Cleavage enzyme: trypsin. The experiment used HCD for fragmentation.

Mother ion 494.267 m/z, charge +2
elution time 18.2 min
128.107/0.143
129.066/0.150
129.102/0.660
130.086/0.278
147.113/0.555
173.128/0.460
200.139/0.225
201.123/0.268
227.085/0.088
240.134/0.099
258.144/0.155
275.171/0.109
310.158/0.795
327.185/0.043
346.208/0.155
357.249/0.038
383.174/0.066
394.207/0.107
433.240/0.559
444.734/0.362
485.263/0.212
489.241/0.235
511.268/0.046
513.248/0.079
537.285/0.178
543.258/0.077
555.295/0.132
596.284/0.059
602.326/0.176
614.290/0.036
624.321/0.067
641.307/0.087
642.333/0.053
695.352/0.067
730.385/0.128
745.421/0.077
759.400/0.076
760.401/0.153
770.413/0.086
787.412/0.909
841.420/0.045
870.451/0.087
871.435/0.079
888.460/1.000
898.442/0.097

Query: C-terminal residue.
K, that is, lysine.

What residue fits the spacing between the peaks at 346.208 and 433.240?
It works out to 87.032, which fits serine (S) (residue mass 87.032).

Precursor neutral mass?
The expression (m/z − 1.00728) × 2 evaluates to 986.519 Da.

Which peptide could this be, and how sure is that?
VTK[Biotin]SAQK - 0.90

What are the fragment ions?
| m/z | ion |
|---|---|
| 147.113 | y(1) |
| 275.171 | y(2) |
| 346.208 | y(3) |
| 433.240 | y(4) |
| 787.412 | y(5) |
| 394.207 | y(5)^2 |
| 888.460 | y(6) |
| 444.734 | y(6)^2 |
| 201.123 | b(2) |
| 555.295 | b(3) |
| 642.333 | b(4) |
| 841.420 | b(6) |
| 129.102 | y(1)-H2O |
| 130.086 | y(1)-NH3 |
| 258.144 | y(2)-NH3 |
| 870.451 | y(6)-H2O |
| 871.435 | y(6)-NH3 |
| 537.285 | b(3)-H2O |
| 624.321 | b(4)-H2O |
| 695.352 | b(5)-H2O |
| 173.128 | a(2) |
| 485.263 | precursor-H2O^2 |
| 513.248 | int K[Biotin]SA |
| 543.258 | int TK[Biotin]S |
| 641.307 | int K[Biotin]SAQ |